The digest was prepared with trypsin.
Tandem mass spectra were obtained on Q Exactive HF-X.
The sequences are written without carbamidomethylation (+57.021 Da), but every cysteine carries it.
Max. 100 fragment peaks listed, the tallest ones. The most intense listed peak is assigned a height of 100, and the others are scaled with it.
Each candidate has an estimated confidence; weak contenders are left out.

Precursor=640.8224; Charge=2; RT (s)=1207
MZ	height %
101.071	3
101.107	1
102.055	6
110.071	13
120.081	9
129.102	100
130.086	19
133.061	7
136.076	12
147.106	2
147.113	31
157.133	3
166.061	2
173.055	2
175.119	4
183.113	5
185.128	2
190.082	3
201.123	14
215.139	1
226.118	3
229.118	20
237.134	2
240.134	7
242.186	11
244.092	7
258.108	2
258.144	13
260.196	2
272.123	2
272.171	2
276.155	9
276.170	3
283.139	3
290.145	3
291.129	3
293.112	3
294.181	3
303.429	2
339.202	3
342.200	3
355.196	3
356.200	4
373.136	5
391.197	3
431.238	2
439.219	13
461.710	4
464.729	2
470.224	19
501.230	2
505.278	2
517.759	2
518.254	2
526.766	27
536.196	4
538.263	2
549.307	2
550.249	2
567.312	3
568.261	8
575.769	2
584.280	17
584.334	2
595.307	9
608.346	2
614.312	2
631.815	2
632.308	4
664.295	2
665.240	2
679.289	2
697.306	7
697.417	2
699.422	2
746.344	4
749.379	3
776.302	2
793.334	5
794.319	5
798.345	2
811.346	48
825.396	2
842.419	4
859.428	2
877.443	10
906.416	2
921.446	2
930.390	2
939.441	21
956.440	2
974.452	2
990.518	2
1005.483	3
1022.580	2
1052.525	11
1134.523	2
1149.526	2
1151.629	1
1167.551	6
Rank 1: LDLKNEEYEK
Assignment confidence: 0.99
Modified residues: none
Formula: C56H89N13O21
Precursor mass error: +0.5 ppm
Backbone bonds with an ion: 9 of 9
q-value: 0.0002
Order not shown by the fragments: none
Annotated peaks:
101.11	immonium K
102.06	immonium E
129.10	y1-H2O
130.09	y1-NH3
136.08	immonium Y
147.11	y1
201.12	a2
229.12	b2
242.19	int. LK
244.09	int. NE
258.14	y2-H2O
276.16	y2
293.11	int. EY
342.20	b3
373.14	int. NEE
439.22	y3
461.71	y7-NH3^2
470.22	y7^2
501.23	int. KNEE
517.76	y8-H2O^2
518.25	y8-NH3^2
526.77	y8^2
536.20	int. NEEY
550.25	y4-H2O
567.31	b5-NH3
568.26	y4
575.77	y9-NH3^2
584.28	y9^2
584.33	b5
631.82	parent-H2O^2
632.31	parent-NH3^2
679.29	y5-H2O
697.31	y5
793.33	y6-H2O
794.32	y6-NH3
811.35	y6
825.40	b7-NH3
842.42	b7
939.44	y7
1005.48	b8
1052.53	y8
1134.52	b9
1167.55	y9